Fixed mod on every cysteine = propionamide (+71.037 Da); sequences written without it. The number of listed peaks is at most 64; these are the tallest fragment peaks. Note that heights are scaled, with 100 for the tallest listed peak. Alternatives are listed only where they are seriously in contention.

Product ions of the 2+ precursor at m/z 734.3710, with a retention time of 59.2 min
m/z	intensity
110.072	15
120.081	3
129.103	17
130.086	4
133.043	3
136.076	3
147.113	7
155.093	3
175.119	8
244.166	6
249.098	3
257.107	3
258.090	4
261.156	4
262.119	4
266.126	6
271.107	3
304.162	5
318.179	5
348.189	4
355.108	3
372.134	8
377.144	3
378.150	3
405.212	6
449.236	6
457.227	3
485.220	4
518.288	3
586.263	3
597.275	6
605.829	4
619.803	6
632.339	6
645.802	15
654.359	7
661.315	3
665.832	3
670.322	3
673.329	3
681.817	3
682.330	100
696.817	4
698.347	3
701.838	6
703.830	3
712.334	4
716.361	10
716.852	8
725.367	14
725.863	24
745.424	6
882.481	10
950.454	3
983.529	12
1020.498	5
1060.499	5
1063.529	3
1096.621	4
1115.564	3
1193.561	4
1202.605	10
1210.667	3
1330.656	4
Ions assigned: H immonium = 110.072, F immonium = 120.081, y1-H2O+ = 129.103, y1-NH3+ = 130.086, y1+ = 147.113, b2-NH3+ = 249.098, b2+ = 266.126, y4+ = 348.189, y5+ = 449.236, b13++ = 661.315, y13++ = 665.832, parent-H2O++ = 725.367, parent-NH3++ = 725.863, y11+ = 1115.564, y12+ = 1202.605, y13+ = 1330.656
Putative IDs:
1) HQSFVLVGETGSGK with a sodium ion in place of a proton (+21.982 Da) (unlocalised) (tentative)

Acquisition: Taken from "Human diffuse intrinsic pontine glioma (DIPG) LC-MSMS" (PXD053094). Sample origin: Homo sapiens. The study examines how H3.3K27M oncohistones drive CREB5/ID1 expression to sustain stem-like states in diffuse intrinsic pontine glioma cells, and how CREB5 cooperates with BRG1. Flag-tag immunoprecipitation coupled with mass spectrometry was used to identify interaction partners of a Flag-tagged bait, compared with an empty-vector control. Recorded for this sample: material: anti-Flag immunoprecipitate from whole-cell lysate; extract: Flag affinity pull-down, SDS-PAGE gel bands. Protein cleavage by trypsin. Spectra were recorded on Q Exactive HF using HCD fragmentation.